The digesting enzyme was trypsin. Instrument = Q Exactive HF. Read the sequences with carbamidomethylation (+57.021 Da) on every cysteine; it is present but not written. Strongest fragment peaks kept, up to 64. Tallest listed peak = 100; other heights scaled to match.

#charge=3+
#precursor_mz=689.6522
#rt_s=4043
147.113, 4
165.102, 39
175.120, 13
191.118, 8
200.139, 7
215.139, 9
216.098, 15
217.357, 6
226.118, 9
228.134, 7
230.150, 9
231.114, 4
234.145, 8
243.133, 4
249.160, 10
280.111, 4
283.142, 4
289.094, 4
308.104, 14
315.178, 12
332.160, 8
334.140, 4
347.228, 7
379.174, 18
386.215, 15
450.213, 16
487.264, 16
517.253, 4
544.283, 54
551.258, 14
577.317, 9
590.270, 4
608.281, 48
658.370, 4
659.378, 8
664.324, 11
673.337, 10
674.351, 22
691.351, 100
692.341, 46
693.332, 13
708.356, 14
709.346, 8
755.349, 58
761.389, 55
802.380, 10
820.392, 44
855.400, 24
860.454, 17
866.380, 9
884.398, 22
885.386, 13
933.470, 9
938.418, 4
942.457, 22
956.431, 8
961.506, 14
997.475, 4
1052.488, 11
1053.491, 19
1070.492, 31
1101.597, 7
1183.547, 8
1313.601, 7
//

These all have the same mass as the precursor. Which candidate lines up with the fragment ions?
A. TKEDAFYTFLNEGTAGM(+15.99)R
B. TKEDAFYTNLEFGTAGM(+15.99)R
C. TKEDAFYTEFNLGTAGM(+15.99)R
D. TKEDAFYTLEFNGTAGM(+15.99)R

(B)
Matched b and y ions stand at 8 for A, 13 for B, 8 for C and 8 for D.

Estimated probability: 0.99
Fragment assignments: {"y1": 175.120, "b2": 230.150, "y3-CH4SO": 315.178, "internal-DAF": 334.140, "y3": 379.174, "y4-CH4SO": 386.215, "y4": 450.213, "y5-CH4SO": 487.264, "y6-CH4SO": 544.283, "y5": 551.258, "y6-H2O": 590.270, "y6": 608.281, "y7-CH4SO": 691.351, "y7": 755.349, "y8-CH4SO": 820.392, "b7": 855.400, "y8-H2O": 866.380, "y8": 884.398, "b8-H2O": 938.418, "b8": 956.431, "y9": 997.475, "b9-H2O": 1052.488, "b9": 1070.492, "b10": 1183.547}